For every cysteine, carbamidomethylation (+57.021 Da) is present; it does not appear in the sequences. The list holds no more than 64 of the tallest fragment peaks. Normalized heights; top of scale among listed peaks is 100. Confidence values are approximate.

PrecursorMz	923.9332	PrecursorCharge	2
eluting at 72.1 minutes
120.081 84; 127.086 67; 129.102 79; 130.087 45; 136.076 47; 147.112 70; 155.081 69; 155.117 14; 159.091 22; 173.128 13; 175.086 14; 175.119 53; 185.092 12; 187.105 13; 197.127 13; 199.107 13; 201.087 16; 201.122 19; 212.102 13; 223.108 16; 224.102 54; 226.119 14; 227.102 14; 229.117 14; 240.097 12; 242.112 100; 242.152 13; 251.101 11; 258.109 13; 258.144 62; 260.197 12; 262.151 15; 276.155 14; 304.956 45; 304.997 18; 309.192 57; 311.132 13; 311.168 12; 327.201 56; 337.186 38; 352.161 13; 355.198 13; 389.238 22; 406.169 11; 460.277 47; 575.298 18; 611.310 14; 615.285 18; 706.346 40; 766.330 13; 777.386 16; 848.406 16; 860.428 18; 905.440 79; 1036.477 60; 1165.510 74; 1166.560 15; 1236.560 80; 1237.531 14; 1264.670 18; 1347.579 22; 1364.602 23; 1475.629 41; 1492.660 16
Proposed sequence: GPSIQQAEMGAAMDALEK
Match probability: 99%
Could also be: n/a
Modified residues: none | Molecular formula: C76H127N21O28S2 | Explained intensity: 66% | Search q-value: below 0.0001 | Neutral mass: 1845.852 Da | Order not shown by the fragments: G1-P2
Annotation: {"242.11": "b3", "1236.56": "y12", "129.10": "y1-H2O", "905.44": "y9", "1165.51": "y11", "147.11": "y1", "155.08": "b2", "127.09": "a2", "258.14": "y2-H2O", "1036.48": "y10", "327.20": "a4", "224.10": "b3-H2O", "460.28": "y4", "130.09": "y1-NH3", "1475.63": "y14-NH3", "706.35": "y6", "337.19": "b4-H2O", "1364.60": "y13", "389.24": "y3", "1347.58": "y13-NH3", "201.12": "int SI", "575.30": "y5", "201.09": "int AE", "777.39": "y7", "848.41": "y8", "1492.66": "y14", "611.31": "b6", "276.16": "y2", "173.13": "int SI-CO", "355.20": "b4", "185.09": "int PS"}

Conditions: organism=Mus musculus. Lysis in urea/thiourea/SDS buffer, DTT reduction, IAM alkylation, trypsin digestion; high-pH reversed-phase fractionation into five fractions; Ultimate 3000 nanoLC with Q Exactive HF data-dependent MS/MS. Proteins were proteolysed with trypsin. Instrument: Q Exactive HF, HCD.